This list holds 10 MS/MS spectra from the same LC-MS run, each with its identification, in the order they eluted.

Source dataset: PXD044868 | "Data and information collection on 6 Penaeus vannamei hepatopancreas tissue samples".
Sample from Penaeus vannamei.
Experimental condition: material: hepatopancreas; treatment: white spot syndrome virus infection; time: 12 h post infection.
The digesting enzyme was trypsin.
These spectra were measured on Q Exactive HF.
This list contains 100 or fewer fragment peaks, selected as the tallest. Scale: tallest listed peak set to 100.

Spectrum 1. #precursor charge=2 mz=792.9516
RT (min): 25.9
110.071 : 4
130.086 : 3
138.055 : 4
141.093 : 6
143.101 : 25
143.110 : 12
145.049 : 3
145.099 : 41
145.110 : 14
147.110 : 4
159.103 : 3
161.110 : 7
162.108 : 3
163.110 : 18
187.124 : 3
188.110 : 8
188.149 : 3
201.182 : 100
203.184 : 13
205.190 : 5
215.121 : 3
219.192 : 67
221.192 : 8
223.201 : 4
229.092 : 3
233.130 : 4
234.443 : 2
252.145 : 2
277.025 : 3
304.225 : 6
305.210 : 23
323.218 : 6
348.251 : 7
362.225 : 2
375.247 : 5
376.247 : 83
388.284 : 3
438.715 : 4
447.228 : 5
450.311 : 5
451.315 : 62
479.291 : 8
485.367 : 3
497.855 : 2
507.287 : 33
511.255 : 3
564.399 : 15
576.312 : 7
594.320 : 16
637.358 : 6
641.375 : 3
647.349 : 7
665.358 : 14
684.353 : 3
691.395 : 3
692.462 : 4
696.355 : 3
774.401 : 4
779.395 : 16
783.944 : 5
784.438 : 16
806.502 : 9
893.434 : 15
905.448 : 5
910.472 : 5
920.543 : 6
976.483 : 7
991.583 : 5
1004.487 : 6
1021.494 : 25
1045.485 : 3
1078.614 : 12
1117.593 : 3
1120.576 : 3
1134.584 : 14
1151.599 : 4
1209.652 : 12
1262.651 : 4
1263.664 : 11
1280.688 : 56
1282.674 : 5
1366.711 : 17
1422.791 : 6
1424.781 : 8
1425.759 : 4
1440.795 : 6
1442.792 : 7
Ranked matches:
* [iTRAQ8plex]-AMSANNQLK[iTRAQ8plex] [0.99]
Calculated monoisotopic mass: 1583.8915 Da
Mass error: -1.8 ppm
Share of listed intensity explained: 42%
Cleavages seen: 8 of 8
Taxon: Penaeus vannamei
Neutral mass: 1583.889 Da
Residues whose order the peaks leave open: none
Assigned peaks: 305.210 is intact tag, 348.251 is a1, 376.247 is b1, 451.315 is y1, 479.291 is a2, 507.287 is b2, 564.399 is y2, 576.312 is b3-H2O, 594.320 is b3, 637.358 is a4, 647.349 is b4-H2O, 665.358 is b4, 692.462 is y3, 779.395 is b5, 783.944 is precursor-H2O(2+), 784.438 is precursor-NH3(2+), 806.502 is y4, 893.434 is b6, 920.543 is y5, 991.583 is y6, 1004.487 is b7-NH3, 1021.494 is b7, 1078.614 is y7, 1134.584 is b8, 1209.652 is y8

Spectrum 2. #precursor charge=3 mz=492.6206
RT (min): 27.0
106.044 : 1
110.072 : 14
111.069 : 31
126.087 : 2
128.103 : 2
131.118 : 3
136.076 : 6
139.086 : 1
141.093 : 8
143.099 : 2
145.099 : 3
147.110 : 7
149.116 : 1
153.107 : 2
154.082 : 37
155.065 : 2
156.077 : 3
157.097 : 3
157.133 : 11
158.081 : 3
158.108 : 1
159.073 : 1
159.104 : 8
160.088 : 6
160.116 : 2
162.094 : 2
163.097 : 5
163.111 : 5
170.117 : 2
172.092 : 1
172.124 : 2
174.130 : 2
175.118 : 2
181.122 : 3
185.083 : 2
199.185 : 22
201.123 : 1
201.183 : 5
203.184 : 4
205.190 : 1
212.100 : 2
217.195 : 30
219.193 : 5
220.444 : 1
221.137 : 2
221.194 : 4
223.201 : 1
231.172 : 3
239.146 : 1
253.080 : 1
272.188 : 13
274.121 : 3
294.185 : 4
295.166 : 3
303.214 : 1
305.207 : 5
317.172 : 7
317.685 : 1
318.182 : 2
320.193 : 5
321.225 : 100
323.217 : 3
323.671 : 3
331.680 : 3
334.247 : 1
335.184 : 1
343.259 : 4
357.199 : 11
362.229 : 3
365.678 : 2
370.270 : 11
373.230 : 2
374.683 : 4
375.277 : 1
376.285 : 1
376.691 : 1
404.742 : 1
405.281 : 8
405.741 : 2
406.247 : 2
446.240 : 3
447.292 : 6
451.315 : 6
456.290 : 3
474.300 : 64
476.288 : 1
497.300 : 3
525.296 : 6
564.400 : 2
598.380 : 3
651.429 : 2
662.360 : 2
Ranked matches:
* [iTRAQ8plex]-GYHYSLK[iTRAQ8plex] [0.90]
Calculated monoisotopic mass: 1474.8394 Da
Mass error: +0.4 ppm
Share of listed intensity explained: 8%
Cleavages seen: 6 of 6
Neutral mass: 1474.840 Da
Residues whose order the peaks leave open: none
Assigned peaks: 110.072 is Imm-H, 136.076 is Imm-Y, 331.680 is b3(2+), 362.229 is b1, 451.315 is y1, 476.288 is y5(2+), 497.300 is a2, 525.296 is b2, 564.400 is y2, 651.429 is y3, 662.360 is b3

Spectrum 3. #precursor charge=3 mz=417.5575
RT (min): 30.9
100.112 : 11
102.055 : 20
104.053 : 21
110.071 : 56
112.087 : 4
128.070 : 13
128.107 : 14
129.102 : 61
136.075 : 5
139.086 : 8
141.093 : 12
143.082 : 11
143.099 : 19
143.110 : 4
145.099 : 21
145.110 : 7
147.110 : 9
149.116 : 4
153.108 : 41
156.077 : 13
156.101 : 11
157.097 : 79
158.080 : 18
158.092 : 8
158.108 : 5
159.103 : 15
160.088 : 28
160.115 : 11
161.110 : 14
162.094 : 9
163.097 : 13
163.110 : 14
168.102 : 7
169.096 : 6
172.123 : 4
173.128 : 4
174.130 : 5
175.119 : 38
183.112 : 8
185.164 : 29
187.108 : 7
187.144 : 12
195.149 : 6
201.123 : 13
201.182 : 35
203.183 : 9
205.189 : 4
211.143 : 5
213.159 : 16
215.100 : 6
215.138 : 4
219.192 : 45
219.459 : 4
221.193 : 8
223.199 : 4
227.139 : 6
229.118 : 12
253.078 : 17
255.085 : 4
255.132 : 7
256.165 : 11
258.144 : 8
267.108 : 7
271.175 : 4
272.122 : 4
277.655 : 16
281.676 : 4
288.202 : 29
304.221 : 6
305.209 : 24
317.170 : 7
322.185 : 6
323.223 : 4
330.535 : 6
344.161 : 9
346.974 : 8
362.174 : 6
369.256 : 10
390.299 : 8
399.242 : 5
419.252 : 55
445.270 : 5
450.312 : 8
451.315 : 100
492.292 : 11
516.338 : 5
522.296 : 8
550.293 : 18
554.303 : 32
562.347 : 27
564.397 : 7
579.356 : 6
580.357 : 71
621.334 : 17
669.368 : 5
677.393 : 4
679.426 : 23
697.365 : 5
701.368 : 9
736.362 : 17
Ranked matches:
* [iTRAQ8plex]-NMFHELR [0.95]
Calculated monoisotopic mass: 1249.6544 Da
Mass error: -3.0 ppm
Share of listed intensity explained: 22%
Cleavages seen: 5 of 6
Taxon: Penaeus vannamei
Neutral mass: 1249.651 Da
Residues whose order the peaks leave open: H4-E5
Assigned peaks: 102.055 is Imm-E, 104.053 is Imm-M, 110.071 is Imm-H, 112.087 is Imm-R-NH3, 158.092 is y1-NH3, 175.119 is y1, 271.175 is y2-NH3, 277.655 is y4(2+), 288.202 is y2, 399.242 is y3-H2O, 419.252 is b1, 522.296 is a2, 550.293 is b2, 554.303 is y4, 669.368 is a3, 697.365 is b3, 701.368 is y5

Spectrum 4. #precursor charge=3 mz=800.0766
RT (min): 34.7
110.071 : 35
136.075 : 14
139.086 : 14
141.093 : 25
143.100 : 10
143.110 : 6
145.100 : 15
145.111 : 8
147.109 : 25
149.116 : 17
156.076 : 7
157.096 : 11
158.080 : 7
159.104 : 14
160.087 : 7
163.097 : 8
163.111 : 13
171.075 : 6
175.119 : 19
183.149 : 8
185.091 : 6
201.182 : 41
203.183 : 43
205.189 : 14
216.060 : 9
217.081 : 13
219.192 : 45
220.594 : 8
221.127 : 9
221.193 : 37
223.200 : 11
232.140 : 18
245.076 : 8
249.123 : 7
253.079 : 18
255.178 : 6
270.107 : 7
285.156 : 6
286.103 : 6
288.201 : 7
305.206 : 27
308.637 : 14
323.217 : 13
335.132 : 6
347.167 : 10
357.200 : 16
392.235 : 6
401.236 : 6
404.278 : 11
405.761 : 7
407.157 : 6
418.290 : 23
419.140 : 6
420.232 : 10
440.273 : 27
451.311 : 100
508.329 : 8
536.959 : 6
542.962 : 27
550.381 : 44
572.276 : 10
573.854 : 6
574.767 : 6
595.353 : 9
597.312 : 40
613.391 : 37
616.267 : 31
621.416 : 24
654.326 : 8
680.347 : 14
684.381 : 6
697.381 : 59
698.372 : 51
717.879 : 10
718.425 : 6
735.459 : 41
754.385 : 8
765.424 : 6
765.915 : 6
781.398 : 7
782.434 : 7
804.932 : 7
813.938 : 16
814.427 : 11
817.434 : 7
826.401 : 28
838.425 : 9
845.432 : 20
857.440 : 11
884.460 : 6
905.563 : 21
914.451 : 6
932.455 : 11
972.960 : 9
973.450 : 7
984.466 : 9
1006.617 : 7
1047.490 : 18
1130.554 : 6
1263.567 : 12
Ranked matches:
* [iTRAQ8plex]-YETFSDTDETGLNAVK[iTRAQ8plex] [0.99]
Calculated monoisotopic mass: 2397.2161 Da
Mass error: -3.4 ppm
Share of listed intensity explained: 30%
Cleavages seen: 12 of 15
Taxon: Penaeus vannamei
Neutral mass: 2397.208 Da
Residues whose order the peaks leave open: Y1-E2, T7-D8, G11-L12
Assigned peaks: 136.075 is Imm-Y, 285.156 is int. GLN, 419.140 is int. SDTD, 440.273 is a1, 451.311 is y1, 550.381 is y2, 597.312 is b2, 621.416 is y3, 680.347 is b3-H2O, 698.372 is b3, 718.425 is y4-NH3, 735.459 is y4, 817.434 is a4, 845.432 is b4, 905.563 is y6, 914.451 is b5-H2O, 932.455 is b5, 1006.617 is y7, 1047.490 is b6, 1263.567 is b8

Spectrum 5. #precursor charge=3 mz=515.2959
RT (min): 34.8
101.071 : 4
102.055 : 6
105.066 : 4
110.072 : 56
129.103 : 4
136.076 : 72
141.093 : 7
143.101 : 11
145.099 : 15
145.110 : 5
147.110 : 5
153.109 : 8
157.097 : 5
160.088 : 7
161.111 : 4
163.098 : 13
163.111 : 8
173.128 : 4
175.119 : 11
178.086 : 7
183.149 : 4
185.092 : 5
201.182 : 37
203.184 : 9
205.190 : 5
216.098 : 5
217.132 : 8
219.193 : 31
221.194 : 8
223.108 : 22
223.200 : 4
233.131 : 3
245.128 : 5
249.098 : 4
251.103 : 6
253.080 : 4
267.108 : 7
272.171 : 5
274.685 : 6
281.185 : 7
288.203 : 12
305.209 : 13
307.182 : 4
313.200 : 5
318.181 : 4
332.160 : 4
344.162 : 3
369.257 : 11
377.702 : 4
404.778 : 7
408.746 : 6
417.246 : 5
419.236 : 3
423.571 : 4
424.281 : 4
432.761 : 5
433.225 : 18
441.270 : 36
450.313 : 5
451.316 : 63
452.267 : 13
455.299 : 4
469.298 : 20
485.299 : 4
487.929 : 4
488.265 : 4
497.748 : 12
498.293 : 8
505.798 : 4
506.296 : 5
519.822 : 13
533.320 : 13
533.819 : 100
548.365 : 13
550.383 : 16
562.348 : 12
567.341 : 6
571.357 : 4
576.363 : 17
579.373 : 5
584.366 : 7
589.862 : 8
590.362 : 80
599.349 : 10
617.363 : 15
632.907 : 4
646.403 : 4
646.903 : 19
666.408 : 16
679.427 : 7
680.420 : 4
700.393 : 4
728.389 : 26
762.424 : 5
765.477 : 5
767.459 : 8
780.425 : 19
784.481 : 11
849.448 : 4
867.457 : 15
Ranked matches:
* [iTRAQ8plex]-FFEHEVK[iTRAQ8plex] [0.90]
Calculated monoisotopic mass: 1542.8656 Da
Mass error: +0.2 ppm
Share of listed intensity explained: 20%
Cleavages seen: 5 of 6
Taxon: Penaeus vannamei
Neutral mass: 1542.866 Da
Residues whose order the peaks leave open: F1-F2
Assigned peaks: 102.055 is Imm-E, 110.072 is Imm-H, 305.209 is intact tag, 408.746 is y4(2+), 424.281 is a1, 433.225 is b4(2+), 451.316 is y1, 497.748 is b5(2+), 550.383 is y2, 571.357 is a2, 599.349 is b2, 679.427 is y3, 700.393 is a3, 728.389 is b3

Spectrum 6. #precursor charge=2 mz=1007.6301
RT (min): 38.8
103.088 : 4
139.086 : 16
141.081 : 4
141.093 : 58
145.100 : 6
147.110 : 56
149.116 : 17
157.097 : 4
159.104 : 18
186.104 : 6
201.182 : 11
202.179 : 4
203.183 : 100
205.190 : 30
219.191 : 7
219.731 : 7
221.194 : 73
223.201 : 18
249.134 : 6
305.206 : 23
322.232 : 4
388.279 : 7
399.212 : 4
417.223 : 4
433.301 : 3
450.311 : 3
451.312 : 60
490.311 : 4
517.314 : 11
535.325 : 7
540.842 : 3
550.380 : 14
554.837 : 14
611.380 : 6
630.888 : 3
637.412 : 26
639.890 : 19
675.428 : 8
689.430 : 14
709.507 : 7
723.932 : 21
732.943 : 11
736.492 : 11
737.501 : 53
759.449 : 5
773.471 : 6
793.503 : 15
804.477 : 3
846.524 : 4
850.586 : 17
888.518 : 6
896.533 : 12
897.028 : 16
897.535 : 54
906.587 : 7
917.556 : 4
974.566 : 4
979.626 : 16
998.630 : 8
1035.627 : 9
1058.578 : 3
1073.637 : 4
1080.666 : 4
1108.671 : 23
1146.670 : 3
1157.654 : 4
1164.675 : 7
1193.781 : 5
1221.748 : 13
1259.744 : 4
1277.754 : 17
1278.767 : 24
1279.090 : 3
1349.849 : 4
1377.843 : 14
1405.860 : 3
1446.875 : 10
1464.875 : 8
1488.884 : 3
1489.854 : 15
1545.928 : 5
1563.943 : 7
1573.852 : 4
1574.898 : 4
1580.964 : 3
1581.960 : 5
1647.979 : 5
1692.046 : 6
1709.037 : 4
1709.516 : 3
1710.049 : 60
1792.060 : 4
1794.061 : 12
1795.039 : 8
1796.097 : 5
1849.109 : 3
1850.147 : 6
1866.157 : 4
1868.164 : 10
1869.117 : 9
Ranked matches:
* [iTRAQ8plex]-K[iTRAQ8plex]LEELGVSVK[iTRAQ8plex] [0.99]
Calculated monoisotopic mass: 2013.2602 Da
Mass error: -7.2 ppm
Share of listed intensity explained: 36%
Cleavages seen: 9 of 9
Taxon: Penaeus vannamei
Neutral mass: 2013.246 Da
Residues whose order the peaks leave open: none
Assigned peaks: 433.301 is y1-H2O, 451.312 is y1, 550.380 is y2, 611.380 is b5(2+), 630.888 is b6-H2O(2+), 637.412 is y3, 639.890 is b6(2+), 689.430 is b7(2+), 709.507 is a1, 723.932 is b8-H2O(2+), 732.943 is b8(2+), 736.492 is y4, 737.501 is b1, 773.471 is b9-H2O(2+), 793.503 is y5, 850.586 is b2, 906.587 is y6, 979.626 is b3, 998.630 is precursor-H2O(2+), 1035.627 is y7, 1108.671 is b4, 1146.670 is y8-H2O, 1164.675 is y8, 1221.748 is b5, 1259.744 is y9-H2O, 1277.754 is y9, 1278.767 is b6, 1349.849 is a7, 1377.843 is b7, 1446.875 is b8-H2O, 1464.875 is b8, 1545.928 is b9-H2O, 1563.943 is b9

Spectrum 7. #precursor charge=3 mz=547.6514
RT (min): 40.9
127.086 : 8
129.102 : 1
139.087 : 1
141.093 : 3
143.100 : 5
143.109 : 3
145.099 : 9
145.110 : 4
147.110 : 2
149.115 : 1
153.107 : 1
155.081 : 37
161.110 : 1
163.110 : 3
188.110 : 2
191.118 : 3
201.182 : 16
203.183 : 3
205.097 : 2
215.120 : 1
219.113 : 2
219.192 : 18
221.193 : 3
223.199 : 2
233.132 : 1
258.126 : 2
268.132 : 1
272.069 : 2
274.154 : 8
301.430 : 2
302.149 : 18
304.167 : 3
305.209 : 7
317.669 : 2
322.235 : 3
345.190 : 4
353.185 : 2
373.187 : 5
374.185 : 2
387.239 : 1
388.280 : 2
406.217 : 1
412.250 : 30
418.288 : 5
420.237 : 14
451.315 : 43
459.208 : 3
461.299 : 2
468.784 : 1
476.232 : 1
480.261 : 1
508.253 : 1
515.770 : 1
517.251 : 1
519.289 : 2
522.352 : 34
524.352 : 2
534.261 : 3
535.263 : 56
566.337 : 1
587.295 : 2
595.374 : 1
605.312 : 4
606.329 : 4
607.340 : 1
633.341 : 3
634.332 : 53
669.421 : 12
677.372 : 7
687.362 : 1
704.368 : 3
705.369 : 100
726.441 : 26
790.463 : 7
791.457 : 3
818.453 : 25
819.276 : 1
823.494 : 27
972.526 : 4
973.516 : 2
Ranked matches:
* [iTRAQ8plex]-DDVALPGFAK[iTRAQ8plex] [0.99]
Calculated monoisotopic mass: 1639.9395 Da
Mass error: -4.3 ppm
Share of listed intensity explained: 76%
Cleavages seen: 9 of 9
Neutral mass: 1639.932 Da
Residues whose order the peaks leave open: none
Assigned peaks: 127.086 is int. PG-CO, 155.081 is int. PG, 191.118 is int. FA-CO, 205.097 is int. GF, 219.113 is int. FA, 302.149 is int. PGF, 305.209 is intact tag, 373.187 is int. PGFA, 412.250 is y5(2+), 420.237 is b1, 451.315 is y1, 517.251 is b2-H2O, 522.352 is y2, 535.263 is b2, 634.332 is b3, 669.421 is y3, 677.372 is a4, 687.362 is b4-H2O, 705.369 is b4, 726.441 is y4, 818.453 is b5, 823.494 is y5, 972.526 is b7

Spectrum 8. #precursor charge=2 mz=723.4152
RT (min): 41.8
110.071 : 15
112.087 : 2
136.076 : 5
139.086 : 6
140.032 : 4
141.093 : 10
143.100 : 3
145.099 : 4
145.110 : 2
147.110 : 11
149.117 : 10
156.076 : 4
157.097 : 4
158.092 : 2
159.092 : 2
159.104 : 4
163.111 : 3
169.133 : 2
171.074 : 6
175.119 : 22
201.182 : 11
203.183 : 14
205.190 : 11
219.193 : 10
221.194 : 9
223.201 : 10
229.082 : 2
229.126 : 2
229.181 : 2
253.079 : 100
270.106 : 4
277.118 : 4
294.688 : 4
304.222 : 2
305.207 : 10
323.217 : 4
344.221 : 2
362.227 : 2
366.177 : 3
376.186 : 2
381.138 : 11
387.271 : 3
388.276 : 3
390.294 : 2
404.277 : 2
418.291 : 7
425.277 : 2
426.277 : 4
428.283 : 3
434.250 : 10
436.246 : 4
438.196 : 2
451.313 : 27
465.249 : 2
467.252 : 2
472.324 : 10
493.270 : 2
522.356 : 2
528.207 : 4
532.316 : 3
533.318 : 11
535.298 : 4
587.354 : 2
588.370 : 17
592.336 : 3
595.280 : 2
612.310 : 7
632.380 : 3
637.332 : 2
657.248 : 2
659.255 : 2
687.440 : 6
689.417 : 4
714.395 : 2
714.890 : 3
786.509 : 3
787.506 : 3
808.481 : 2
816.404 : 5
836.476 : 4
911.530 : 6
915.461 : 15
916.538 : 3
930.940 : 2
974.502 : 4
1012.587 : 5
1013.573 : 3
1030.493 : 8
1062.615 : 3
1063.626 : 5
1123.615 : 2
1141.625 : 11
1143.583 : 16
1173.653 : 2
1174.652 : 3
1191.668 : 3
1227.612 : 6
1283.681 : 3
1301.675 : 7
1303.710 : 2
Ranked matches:
* [iTRAQ8plex]-ETPNIDLLAR [0.90]
Calculated monoisotopic mass: 1444.8192 Da
Mass error: -2.4 ppm
Share of listed intensity explained: 12%
Cleavages seen: 5 of 9
Taxon: Penaeus vannamei
Neutral mass: 1444.816 Da
Residues whose order the peaks leave open: P3-I5, L7-A9
Assigned peaks: 112.087 is Imm-R-NH3, 158.092 is y1-NH3, 175.119 is y1, 229.126 is y2-NH3, 434.250 is b1, 472.324 is y4, 535.298 is b2, 587.354 is y5, 714.890 is precursor-NH3(2+), 911.530 is y8, 974.502 is b6, 1012.587 is y9

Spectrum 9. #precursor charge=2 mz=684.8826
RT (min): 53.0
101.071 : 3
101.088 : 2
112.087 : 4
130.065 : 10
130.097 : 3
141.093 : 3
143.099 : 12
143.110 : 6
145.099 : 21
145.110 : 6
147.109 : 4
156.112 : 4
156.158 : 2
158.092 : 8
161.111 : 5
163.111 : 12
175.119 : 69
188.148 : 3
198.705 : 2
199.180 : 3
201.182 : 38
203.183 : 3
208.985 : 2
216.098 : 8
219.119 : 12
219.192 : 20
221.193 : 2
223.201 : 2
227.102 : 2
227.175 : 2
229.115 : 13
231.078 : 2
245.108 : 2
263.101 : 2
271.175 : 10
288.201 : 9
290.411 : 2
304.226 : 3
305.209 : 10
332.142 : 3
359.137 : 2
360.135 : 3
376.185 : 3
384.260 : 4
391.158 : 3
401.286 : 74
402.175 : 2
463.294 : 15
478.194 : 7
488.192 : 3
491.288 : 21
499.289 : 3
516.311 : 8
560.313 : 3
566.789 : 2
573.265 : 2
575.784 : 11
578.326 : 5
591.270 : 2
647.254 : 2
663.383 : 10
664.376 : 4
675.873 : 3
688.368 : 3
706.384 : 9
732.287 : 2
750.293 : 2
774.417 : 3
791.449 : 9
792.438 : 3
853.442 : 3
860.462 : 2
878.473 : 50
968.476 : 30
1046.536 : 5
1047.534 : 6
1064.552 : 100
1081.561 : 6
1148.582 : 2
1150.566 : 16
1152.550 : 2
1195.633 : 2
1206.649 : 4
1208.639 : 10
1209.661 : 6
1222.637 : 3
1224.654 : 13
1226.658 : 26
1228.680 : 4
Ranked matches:
* [iTRAQ8plex]-WSQFDLLR [0.99]
Calculated monoisotopic mass: 1367.7504 Da
Mass error: +0.2 ppm
Share of listed intensity explained: 59%
Cleavages seen: 7 of 7
Taxon: Penaeus vannamei
Neutral mass: 1367.751 Da
Residues whose order the peaks leave open: none
Assigned peaks: 101.071 is Imm-Q, 112.087 is Imm-R-NH3, 158.092 is y1-NH3, 175.119 is y1, 199.180 is int. LL-CO, 216.098 is int. SQ, 227.175 is int. LL, 263.101 is int. FD, 271.175 is y2-NH3, 288.201 is y2, 376.185 is int. FDL, 384.260 is y3-NH3, 391.158 is int. QFD, 401.286 is y3, 463.294 is a1, 478.194 is int. SQFD, 491.288 is b1, 499.289 is y4-NH3, 516.311 is y4, 560.313 is b2-H2O, 578.326 is b2, 663.383 is y5, 675.873 is precursor-H2O(2+), 688.368 is b3-H2O, 706.384 is b3, 774.417 is y6-NH3, 791.449 is y6, 853.442 is b4, 860.462 is y7-H2O, 878.473 is y7, 968.476 is b5, 1064.552 is b6-NH3, 1081.561 is b6

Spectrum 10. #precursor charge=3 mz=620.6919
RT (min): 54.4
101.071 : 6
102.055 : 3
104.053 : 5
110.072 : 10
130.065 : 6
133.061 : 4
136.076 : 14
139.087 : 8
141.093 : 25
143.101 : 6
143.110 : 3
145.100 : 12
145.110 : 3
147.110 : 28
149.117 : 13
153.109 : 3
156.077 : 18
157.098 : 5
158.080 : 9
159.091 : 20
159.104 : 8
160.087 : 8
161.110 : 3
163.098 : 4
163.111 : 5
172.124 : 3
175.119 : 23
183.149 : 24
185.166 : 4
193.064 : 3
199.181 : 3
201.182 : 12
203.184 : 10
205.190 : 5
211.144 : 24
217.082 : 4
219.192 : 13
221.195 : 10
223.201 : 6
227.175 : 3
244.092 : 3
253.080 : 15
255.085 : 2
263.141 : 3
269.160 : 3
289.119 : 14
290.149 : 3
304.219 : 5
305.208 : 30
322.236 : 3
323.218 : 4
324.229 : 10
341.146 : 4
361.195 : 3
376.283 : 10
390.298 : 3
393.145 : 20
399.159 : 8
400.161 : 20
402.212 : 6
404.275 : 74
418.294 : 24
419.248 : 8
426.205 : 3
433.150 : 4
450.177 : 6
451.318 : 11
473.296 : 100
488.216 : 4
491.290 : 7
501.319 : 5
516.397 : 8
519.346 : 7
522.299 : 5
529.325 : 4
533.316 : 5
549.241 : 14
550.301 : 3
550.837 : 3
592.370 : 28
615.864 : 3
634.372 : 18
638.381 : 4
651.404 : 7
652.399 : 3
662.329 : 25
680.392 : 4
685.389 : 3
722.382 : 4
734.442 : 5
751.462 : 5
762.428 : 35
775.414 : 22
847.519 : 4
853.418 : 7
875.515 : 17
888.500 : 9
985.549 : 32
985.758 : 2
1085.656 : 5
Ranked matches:
* [iTRAQ8plex]-LTDQLPLIIVC[Carbamidomethyl]DR [0.99]
Calculated monoisotopic mass: 1859.0493 Da
Mass error: +2.4 ppm
Share of listed intensity explained: 25%
Cleavages seen: 12 of 12
Neutral mass: 1859.054 Da
Residues whose order the peaks leave open: none
Assigned peaks: 101.071 is Imm-Q, 175.119 is y1, 217.082 is y3-NH3(2+), 290.149 is y2, 324.229 is int. LPL, 390.298 is a1, 418.294 is b1, 433.150 is y3-NH3, 450.177 is y3, 488.216 is int. IVC[Carbamidomethyl]D, 519.346 is b2, 549.241 is y4, 634.372 is b3, 662.329 is y5, 762.428 is b4, 775.414 is y6, 847.519 is a5, 875.515 is b5, 888.500 is y7, 985.549 is y8, 1085.656 is b7